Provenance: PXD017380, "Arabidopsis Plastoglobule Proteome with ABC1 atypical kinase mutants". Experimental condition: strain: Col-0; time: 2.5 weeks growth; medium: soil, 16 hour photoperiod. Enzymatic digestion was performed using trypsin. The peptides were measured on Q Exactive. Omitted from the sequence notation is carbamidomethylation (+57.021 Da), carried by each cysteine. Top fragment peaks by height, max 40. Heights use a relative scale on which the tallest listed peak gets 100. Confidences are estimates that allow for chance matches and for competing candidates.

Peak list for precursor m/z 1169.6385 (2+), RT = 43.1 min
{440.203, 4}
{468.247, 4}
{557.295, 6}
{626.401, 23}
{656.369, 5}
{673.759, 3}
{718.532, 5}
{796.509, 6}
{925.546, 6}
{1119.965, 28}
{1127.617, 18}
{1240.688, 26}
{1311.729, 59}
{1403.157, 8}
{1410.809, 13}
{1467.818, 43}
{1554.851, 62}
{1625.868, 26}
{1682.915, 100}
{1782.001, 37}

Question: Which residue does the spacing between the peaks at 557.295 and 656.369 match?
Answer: Observed difference: 99.074. Matching residue: valine (V). Residue mass: 99.068.

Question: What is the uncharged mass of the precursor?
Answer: Take the m/z, subtract 1.00728, multiply what remains by 2, and you get 2337.262 Da.

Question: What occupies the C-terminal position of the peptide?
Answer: R = arginine.

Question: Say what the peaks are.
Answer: y6 626.401, y8 796.509, y9 925.546, y11 1127.617, y12 1240.688, y13 1311.729, y14 1410.809, y15 1467.818, y16 1554.851, y17 1625.868, y18 1682.915, y19 1782.001, b6 557.295, b7 656.369, b5-18 468.247

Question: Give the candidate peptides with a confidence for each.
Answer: VDIASAVGASGVALSDEGLPAIVAR
Confidence: confident

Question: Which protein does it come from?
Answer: Probable transmembrane GTPase FZO-like, chloroplastic (FZL, Q1KPV0), residues 147 to 171; the same sequence is also encoded elsewhere (other genes: 2).

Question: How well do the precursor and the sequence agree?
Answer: That is an error of +3.6 ppm, since the calculated m/z is 1169.6343.

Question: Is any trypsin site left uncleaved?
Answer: Missed sites: 0.

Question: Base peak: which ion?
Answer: The peak at m/z 1682.915 is assigned to y18, which represents the last 18 residues (GASGVALSDEGLPAIVAR), charge 1+.